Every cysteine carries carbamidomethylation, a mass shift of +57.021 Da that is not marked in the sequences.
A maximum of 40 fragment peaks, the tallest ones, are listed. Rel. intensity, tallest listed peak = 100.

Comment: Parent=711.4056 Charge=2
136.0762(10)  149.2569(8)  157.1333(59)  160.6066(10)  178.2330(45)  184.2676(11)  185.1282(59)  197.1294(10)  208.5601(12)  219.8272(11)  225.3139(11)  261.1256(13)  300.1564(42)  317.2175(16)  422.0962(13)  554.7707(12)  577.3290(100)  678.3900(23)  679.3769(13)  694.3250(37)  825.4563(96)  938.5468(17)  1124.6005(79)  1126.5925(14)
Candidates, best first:
1. LALGEIFTPYLGK, probability 0.99
Calculated monoisotopic mass: 1420.7966 Da; Precursor error: +0.0 ppm; Share of listed intensity explained: 71%; Neutral mass: 1420.797 Da
Peak assignments: 317.22: y3+ | 577.33: y5+ | 678.39: y6+ | 825.46: y7+ | 938.55: y8+ | 1124.60: y10+ | 185.13: b2+ | 157.13: a2+ | 261.13: internal PY | 300.16: internal LGE | 136.08: Imm-Y

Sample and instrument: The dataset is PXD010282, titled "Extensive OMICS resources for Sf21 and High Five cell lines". Species in the dataset: Spodoptera frugiperda and Trichoplusia ni. Sample details: strain: High Five; material: cells; extract: tryptic peptides, high pH reversed-phase prefractionated; method: MaxQuant Andromeda peak list, HCD FTMS. Protein digestion was performed with trypsin. Fragment m/z values are singly charged equivalents where a charge could be assigned, and as recorded otherwise.